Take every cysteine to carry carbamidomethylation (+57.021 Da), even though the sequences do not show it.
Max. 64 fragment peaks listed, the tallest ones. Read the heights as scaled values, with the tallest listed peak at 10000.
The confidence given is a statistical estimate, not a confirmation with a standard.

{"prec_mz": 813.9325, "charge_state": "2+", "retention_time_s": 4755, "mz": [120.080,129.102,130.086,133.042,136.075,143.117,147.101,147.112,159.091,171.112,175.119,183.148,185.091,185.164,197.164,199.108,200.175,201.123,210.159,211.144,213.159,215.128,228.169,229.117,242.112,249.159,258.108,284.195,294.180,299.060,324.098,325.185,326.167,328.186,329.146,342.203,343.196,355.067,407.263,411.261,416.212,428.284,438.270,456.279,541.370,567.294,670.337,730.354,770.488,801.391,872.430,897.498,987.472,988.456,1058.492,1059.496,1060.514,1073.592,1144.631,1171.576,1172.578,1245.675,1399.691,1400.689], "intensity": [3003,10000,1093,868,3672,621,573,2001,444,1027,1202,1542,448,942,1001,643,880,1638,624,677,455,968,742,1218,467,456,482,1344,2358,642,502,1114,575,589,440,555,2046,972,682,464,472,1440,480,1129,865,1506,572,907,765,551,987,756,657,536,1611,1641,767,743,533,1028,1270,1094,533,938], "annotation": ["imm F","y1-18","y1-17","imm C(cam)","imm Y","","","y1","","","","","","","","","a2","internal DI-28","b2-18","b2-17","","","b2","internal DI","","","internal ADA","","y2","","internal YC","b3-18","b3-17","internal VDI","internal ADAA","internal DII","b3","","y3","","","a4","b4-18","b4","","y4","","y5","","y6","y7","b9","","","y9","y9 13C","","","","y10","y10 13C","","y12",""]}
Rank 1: KVDIIADAAYCIFK
How sure: high
PTMs: only the fixed ones; Chemical formula: C75H119N17O21S; Intensity explained: 69%; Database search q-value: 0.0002

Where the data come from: Derived from Sus scrofa domesticus. Sample details: material: heart tissue (left ventricle); treatment: control (normobaric ventilation); extract: Triton X-100 insoluble pellet (myofilaments). Cleavage enzyme: trypsin. MS instrument: Q Exactive | fragmentation: HCD.